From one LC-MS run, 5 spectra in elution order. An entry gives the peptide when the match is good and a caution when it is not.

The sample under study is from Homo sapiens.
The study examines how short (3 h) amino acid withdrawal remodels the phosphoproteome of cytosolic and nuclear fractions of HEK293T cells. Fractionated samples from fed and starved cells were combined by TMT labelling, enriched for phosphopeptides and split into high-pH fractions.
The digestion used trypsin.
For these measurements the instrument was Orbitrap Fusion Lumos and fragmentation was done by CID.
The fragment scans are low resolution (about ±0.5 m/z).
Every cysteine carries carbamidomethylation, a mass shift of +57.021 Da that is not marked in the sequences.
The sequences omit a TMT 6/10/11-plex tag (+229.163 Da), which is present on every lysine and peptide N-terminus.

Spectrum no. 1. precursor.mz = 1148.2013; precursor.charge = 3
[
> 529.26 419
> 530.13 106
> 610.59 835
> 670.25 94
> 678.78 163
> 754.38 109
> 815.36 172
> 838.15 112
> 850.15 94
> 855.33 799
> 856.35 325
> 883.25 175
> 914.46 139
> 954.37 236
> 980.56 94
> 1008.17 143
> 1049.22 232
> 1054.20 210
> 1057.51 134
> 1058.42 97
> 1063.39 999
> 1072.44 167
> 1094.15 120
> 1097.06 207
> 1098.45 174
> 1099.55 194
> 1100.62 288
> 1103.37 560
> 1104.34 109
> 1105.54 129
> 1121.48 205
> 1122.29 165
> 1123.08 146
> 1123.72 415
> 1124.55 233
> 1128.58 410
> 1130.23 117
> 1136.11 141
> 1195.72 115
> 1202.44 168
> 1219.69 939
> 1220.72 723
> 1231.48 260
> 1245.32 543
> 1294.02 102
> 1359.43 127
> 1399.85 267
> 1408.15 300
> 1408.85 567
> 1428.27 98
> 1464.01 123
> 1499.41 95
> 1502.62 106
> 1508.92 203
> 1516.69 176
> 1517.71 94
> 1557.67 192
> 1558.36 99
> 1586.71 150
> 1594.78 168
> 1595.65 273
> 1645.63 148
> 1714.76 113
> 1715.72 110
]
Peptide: VAEPGAEATSSTGEES[+79.9663]GSEHPPAVPMHNK as its M+1 isotope
Estimated confidence: 75%
Close rivals: VAEPGAEATSSTGEESGS[+79.9663]EHPPAVPMHNK as its M+1 isotope (20%)
The site of the modification is ambiguous.
Ion assignments for the first candidate: 855.33 y5, 1219.69 y9, 678.78 y10^2 +H, 815.36 y13^2 +GSE, 1408.85 y25^2, 1557.67 y28^2 +AEP, 529.26 b3 +VAE, 754.38 b6 +PGA, 883.25 b7 +E, 1516.69 b14, 1645.63 b15 +E, 1408.15 b26^2, 1105.54 y8-17, 1714.76 b16-98, 1063.39 b20-98^2, 1245.32 b24-98^2, 914.46 y15-98^2 or y24-18^3, 954.37 y6 or b8, 1195.72 b23-98^2 or y21-98^2, 1294.02 b24^2 or b25-98^2, 530.13 b3 iso1, 856.35 y5 iso1, 1220.72 y9 iso1, 1517.71 b14 iso1, 1715.72 b16-98 iso1

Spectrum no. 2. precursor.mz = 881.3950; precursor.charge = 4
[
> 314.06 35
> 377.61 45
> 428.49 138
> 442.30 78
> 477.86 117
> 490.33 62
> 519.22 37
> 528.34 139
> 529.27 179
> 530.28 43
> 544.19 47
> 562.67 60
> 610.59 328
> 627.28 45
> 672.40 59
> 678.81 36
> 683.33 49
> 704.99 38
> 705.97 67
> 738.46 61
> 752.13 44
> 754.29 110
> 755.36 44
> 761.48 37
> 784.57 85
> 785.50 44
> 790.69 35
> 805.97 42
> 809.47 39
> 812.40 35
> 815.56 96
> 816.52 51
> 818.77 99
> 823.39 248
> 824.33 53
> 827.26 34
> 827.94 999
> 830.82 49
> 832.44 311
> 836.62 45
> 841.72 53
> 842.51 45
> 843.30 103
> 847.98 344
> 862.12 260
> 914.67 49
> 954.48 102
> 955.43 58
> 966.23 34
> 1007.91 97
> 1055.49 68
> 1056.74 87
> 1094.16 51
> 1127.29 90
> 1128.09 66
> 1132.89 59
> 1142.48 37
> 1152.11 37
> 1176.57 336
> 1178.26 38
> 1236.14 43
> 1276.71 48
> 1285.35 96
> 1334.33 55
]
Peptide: VAEPGAEATSS[+79.9663]TGEES[+79.9663]GSEHPPAVPMHNK as its M+1 isotope
Estimated confidence: 30%
Close rivals: VAEPGAEATS[+79.9663]STGEES[+79.9663]GSEHPPAVPMHNK as its M+1 isotope (15%); VAEPGAEATSS[+79.9663]TGEESGS[+79.9663]EHPPAVPMHNK as its M+1 isotope (10%); VAEPGAEATSST[+79.9663]GEES[+79.9663]GSEHPPAVPMHNK as its M+1 isotope (10%)
The site of the modification is ambiguous.
Ion assignments for the first candidate: 490.33 y2 +NK, 627.28 y3 +H, 428.49 y5^2 +PM, 610.59 y9^2, 678.81 y10^2 +H, 815.56 y13^2 +GSE, 1056.74 y17^2, 823.39 y20^3 +SS[+79.9663]T, 529.27 b3 +VAE, 683.33 b5 +PG, 754.29 b6 +A, 1055.49 b9 +EAT, 528.34 b9^2, 1142.48 b10 +S, 1007.91 y17-98^2, 847.98 y22-98^3, 1285.35 b24-98^2, 477.86 y6^2 or b8^2, 954.48 y6 or b8, 530.28 b3 iso1, 755.36 b6 iso1

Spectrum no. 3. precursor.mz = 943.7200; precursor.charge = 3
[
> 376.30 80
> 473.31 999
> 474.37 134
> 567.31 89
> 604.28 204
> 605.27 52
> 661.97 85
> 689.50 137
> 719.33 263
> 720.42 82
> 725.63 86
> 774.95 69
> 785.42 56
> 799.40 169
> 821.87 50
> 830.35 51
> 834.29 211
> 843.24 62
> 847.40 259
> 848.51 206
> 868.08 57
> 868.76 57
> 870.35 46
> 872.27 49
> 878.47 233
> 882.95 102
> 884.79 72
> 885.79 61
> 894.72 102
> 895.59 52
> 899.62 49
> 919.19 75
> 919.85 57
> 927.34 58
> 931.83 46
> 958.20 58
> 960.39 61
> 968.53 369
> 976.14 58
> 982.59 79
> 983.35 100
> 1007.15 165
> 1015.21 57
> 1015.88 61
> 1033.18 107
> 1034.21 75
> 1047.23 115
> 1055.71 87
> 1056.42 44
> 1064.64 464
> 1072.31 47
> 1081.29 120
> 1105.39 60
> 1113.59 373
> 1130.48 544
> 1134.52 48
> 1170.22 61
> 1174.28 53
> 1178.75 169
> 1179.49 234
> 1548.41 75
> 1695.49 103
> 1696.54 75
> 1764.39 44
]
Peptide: S[+79.9663]VAS[+79.9663]NQS[+79.9663]EM[+15.9949]EFSSLQDMPK
Estimated confidence: 90%
Molecular formula: C103[13C]8H182N25[15N]2O48P3S2; Precursor mass error: -4.0 ppm; Cleavages seen: 10 of 18
Ion assignments: 376.30 y1 +K, 473.31 y2 +P, 604.28 y3 +M, 719.33 y4 +D, 847.40 y5 +Q, 960.39 y6 +L, 1134.52 y8 +SS, 927.34 y13^2, 567.31 b3 +S[+79.9663]VA, 1548.41 b10, 774.95 b10^2, 1695.49 b11 +F, 1055.71 b15^2, 1113.59 b16^2 +D, 1174.28 b8-98, 725.63 b10-98^2, 799.40 b11-98^2, 882.95 b12-18^2, 1007.15 b15-98^2, 1064.64 b16-98^2, 878.47 y13-98^2 or b6-98, 1178.75 b17^2 or b18-98^2, 474.37 y2 iso1, 605.27 y3 iso1, 720.42 y4 iso1, 1696.54 b11 iso1

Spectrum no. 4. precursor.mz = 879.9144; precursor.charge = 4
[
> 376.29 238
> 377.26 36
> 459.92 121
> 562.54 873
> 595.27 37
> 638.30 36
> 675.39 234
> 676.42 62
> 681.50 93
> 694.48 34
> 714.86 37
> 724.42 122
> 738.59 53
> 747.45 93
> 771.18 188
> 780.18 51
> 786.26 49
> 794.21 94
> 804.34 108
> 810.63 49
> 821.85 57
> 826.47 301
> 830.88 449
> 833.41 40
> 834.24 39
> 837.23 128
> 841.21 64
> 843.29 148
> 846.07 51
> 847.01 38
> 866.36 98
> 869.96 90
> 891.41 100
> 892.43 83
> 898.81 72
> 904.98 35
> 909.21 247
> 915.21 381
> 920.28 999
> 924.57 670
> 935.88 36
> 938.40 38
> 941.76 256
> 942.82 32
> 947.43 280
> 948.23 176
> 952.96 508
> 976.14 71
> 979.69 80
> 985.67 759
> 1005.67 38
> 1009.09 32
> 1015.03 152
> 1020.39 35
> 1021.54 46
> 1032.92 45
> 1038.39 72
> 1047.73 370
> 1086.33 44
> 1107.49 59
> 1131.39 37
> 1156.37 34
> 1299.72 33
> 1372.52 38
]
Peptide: KSEDSLLRNS[+79.9663]DEEES[+79.9663]ASESELWK as its M+1 isotope
Estimated confidence: 65%
Close rivals: KSEDSLLRNS[+79.9663]DEEESAS[+79.9663]ESELWK as its M+1 isotope (15%); KSEDS[+79.9663]LLRNSDEEES[+79.9663]ASESELWK as its M+1 isotope (10%)
The site of the modification is ambiguous.
Ion assignments for the first candidate: 376.29 y1 +K, 562.54 y2 +W, 675.39 y3 +L, 804.34 y4 +E, 891.41 y5 +S, 1020.39 y6 +E, 1107.49 y7 +S, 924.57 y13^2, 1299.72 y19^2, 459.92 b4^2, 1005.67 b5 +S, 694.48 b8^2 +LLR, 1021.54 b13^2, 681.50 b13^3, 724.42 b14^3 +E, 985.67 b21^3, 1047.73 b22^3 +W, 747.45 b15-98^3, 1156.37 b16-98^2, 771.18 b16-98^3, 952.96 b21-98^3, 1015.03 b22-98^3, 843.29 b11-98^2 or b18-98^3, 915.21 b20-98^3 or y13-18^2, 377.26 y1 iso1, 676.42 y3 iso1

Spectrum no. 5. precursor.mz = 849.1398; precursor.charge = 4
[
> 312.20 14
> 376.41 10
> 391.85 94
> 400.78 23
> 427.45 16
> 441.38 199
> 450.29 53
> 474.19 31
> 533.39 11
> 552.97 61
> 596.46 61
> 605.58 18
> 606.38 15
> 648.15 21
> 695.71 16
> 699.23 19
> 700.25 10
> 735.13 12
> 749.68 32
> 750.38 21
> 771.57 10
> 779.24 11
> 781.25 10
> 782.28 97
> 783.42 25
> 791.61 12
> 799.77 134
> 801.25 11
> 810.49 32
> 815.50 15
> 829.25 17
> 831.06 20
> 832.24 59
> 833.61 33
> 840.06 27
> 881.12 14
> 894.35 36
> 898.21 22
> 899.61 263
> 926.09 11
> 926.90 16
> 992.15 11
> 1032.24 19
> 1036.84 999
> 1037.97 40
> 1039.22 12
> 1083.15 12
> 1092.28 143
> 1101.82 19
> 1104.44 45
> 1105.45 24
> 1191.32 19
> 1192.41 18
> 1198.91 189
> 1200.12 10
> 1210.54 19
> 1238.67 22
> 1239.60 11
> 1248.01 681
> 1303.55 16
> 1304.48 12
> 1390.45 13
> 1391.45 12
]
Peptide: DEPQTVPDVPSFGES[+79.9663]PPLSPIDMDTQER as its M+1 isotope
Estimated confidence: 95%
Molecular formula: C140[13C]4H224N34[15N]O55PS; Cleavages seen: 10 of 27
Ion assignments: 648.15 y5, 894.35 y7 +DM, 1104.44 y9 +PI, 552.97 y9^2, 596.46 y10^2 +S, 833.61 y14^2, 898.21 y15^2 +E, 1092.28 y19^2, 1248.01 y22^2 +PDV, 474.19 b2 +DE, 400.78 b5^2 +PQT, 899.61 b6 +V, 450.29 b6^2, 1238.67 y22-18^2, 782.28 b5-18, 441.38 b6-18^2, 1198.91 y21^2 or y22-98^2, 1105.45 y9 iso1